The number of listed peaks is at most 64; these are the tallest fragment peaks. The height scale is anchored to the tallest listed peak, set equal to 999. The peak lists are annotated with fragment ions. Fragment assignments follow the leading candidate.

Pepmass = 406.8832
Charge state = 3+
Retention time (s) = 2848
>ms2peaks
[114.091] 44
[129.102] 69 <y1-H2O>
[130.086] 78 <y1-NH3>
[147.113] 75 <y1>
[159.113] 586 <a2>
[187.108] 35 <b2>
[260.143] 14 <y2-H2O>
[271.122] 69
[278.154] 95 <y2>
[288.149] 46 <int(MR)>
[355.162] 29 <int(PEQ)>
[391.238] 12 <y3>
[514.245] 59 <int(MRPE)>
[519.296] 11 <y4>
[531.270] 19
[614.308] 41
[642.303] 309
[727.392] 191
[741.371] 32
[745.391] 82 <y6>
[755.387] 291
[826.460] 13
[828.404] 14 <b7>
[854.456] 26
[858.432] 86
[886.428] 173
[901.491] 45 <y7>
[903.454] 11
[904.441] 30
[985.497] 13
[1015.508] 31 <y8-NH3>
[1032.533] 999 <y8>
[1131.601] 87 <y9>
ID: SVMRPEQIMK (0.99)
Modified residues: none | Elemental formula: C51H91N15O15S2 | Calculated mass: 1217.6260 Da | Precursor mass error: +1.4 ppm | Share of listed intensity explained: 64% | Cleavages seen: 8 of 9 | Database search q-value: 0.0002 | Protein match: V-type proton ATPase 16 kDa proteolipid subunit c (ATP6V0C, P27449) | Residues: 45-54 | Species: Homo sapiens | Precursor neutral mass: 1217.628 Da | Order not fixed by the main ion series: P5-E6

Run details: The sample derives from Homo sapiens. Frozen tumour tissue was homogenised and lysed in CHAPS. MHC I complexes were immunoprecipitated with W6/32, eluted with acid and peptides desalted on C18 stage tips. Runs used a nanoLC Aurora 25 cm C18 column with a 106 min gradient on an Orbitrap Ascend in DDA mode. Sample conditions: material: primary tumor tissue (colon); clinical group: gastrointestinal stromal tumor; extract: HLA class I peptides (W6/32 immunoprecipitation). Digestion: none; peptides measured without protease treatment. The instrument used was Orbitrap Ascend.